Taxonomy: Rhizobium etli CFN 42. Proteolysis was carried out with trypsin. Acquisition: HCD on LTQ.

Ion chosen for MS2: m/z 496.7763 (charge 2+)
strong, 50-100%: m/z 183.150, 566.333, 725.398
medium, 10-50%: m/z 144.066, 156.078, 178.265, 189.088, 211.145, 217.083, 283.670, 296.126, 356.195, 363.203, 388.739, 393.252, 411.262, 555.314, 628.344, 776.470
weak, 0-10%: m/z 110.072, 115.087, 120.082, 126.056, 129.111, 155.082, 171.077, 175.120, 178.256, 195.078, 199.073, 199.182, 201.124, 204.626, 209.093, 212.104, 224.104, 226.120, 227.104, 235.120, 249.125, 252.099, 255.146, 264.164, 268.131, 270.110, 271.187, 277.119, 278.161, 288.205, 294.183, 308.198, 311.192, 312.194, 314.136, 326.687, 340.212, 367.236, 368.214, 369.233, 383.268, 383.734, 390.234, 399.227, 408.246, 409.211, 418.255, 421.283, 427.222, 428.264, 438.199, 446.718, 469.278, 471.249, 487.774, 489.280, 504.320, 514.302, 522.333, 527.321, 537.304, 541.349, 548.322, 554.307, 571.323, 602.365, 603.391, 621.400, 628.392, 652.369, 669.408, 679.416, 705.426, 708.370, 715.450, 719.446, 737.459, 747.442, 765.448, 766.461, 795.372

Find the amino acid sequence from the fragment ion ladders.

Precursor record: m/z 496.7763 | charge 2+ | neutral mass 991.538 Da.

The y ions, taken from the C-terminus, build up from water plus a proton (19.018):
y1 156.078: +137.060 = H
y2 255.146: +99.068 = V
y3 356.195: +101.049 = T
y4 469.278: +113.083 = L/I
y5 566.333: +97.055 = P
y6 679.416: +113.083 = L/I
y7 776.470: +97.054 = P
From the final y ion to the full peptide (MH+): 216.08 = possibly D + T, or E + S

b series (read from the N-terminus; start 1.007, a proton):
b2 217.083: +216.076 = possibly D + T, or E + S
b3 314.136: +97.053 = P
b4 427.222: +113.086 = L/I

Sequence with mass gaps: [216.076 Da]PLPLTVH. Mass does not tell L from I, so L stands for either.

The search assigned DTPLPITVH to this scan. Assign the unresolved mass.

- DT: calculated 216.075, observed 216.076
Its calculated mass is 991.534 Da, and the precursor gives 991.538.

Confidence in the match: 0.99
Annotation:
110.072  imm H
156.078  y1
189.088  a2
199.073  b2-H2O
217.083  b2
255.146  y2
283.670  y5(2+)
294.183  internal TPL-H2O
296.126  b3-H2O
308.198  internal PLP
312.194  internal TPL
314.136  b3
340.212  y6(2+)
356.195  y3
388.739  y7(2+)
399.227  a4
409.211  b4-H2O
411.262  internal PITV
421.283  internal PLPI
427.222  b4
469.278  y4
487.774  precursor-H2O(2+)
522.333  internal PLPIT
548.322  y5-H2O
566.333  y5
621.400  internal PLPITV
679.416  y6
776.470  y7